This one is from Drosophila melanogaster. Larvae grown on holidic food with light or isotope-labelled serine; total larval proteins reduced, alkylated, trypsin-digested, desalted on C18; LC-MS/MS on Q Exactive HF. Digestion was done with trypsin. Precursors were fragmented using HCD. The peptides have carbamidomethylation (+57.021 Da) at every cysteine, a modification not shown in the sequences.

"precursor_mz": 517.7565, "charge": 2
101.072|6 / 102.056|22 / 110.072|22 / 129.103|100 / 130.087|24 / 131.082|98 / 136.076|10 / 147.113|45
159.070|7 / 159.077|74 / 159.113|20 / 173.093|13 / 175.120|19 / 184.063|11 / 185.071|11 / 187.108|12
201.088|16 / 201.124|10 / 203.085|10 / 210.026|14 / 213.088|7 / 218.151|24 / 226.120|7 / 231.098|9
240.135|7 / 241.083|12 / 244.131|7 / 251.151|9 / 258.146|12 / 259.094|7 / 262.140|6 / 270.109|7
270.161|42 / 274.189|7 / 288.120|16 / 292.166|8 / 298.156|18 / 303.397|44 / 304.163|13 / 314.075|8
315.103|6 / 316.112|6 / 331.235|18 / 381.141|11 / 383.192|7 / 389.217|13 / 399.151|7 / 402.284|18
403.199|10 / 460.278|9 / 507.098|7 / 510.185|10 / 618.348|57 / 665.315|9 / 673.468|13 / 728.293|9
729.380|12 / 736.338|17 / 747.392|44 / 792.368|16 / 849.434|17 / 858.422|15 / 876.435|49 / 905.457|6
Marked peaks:
147.11  y_1 +K
218.15  y_2 +A
331.24  y_3 +L
460.28  y_4 +E
618.35  y_6 +GT
747.39  y_7 +E
876.44  y_8 +E
159.08  b_2 +SA
288.12  b_3 +E
129.10  y_1-18
130.09  y_1-17
201.12  y_2-17
729.38  y_7-18
858.42  y_8-18
270.11  b_3-18
399.15  b_4-18
131.08  a_2
173.09  internal AE-28
201.09  internal AE
213.09  internal TE-18
231.10  internal TE
241.08  internal EE-18
259.09  internal EE
102.06  imm E
Peptide: SAEEGTELAK (prob. 0.99)
Modifications: none; Theoretical neutral mass: 1033.4928 Da; Matched intensity: 58%; Bonds covered: 7 of 9; Species: Drosophila melanogaster; Order not fixed by the main ion series: S1-A2, G5-T6